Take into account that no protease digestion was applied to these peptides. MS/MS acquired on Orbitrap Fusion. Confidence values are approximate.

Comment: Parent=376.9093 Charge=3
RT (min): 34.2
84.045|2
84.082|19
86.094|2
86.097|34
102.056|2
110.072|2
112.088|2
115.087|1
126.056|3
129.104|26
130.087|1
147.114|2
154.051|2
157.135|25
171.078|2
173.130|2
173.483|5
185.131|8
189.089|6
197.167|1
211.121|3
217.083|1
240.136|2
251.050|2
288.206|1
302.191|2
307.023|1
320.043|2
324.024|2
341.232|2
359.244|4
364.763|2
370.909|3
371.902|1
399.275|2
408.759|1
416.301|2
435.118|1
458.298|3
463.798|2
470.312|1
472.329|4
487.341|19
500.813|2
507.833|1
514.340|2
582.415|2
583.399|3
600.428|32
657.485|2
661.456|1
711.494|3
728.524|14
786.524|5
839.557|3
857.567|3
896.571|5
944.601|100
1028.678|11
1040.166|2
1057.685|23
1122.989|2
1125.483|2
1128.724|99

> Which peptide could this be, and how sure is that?
ALSEKLARLK
Certainty: secure, 99%

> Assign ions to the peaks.
- 84.045: Imm-E-H2O
- 84.082: Imm-K-NH3
- 86.097: Imm-L/I
- 102.056: Imm-E
- 112.088: Imm-R-NH3
- 129.104: y1-H2O
- 130.087: y1-NH3
- 147.114: y1
- 157.135: a2
- 185.131: b2
- 189.089: int. SE-CO
- 217.083: int. SE
- 341.232: int. LAR
- 364.763: y6^2+
- 370.909: prec-H2O^3+
- 399.275: y3-NH3
- 416.301: y3
- 463.798: y8-H2O^2+
- 470.312: y4-NH3
- 487.341: y4
- 583.399: y5-NH3
- 600.428: y5
- 711.494: y6-NH3
- 728.524: y6
- 839.557: y7-H2O
- 857.567: y7
- 944.601: y8
- 1057.685: y9
- 1128.724: prec

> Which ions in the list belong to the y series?
y1, y3, y4, y5, y6, y7, y8 and y9.

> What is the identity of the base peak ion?
You are looking at y8 at m/z 944.601, which corresponds to the last 8 residues (SEKLARLK), charge 1+.

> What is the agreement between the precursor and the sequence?
The error is +3.0 ppm, given a calculated m/z of 376.9082.